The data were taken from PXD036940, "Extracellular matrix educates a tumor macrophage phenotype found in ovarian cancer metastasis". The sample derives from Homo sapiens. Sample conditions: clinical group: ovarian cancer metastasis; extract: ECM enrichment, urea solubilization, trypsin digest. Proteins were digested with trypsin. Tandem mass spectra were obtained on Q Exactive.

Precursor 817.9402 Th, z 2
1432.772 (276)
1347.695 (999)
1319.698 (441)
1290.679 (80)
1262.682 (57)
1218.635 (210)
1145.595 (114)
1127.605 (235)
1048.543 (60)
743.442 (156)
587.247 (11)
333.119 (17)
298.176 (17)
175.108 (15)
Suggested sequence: TTLTGLRPGTEYGIGV (confidence 99%)
Modifications: none | Formula: C72H119N19O24 | Calculated mass: 1633.8675 Da | Cleavages seen: 8 of 15 | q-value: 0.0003 | Source protein: Tenascin (TNC, P24821) | Taxon: Homo sapiens | Neutral mass: 1633.866 Da | Termini: one end was not made by the enzyme | Stretches of unproven order: T4-L6, P8-E11, G15-V16
Marked peaks: 175.108 [y2+] | 298.176 [b3-H2O+] | 743.442 [b7+] | 1048.543 [y10+] | 1127.605 [b11+] | 1262.682 [a12+] | 1290.679 [b12+] | 1319.698 [y13+] | 1347.695 [b13+] | 1432.772 [y14+]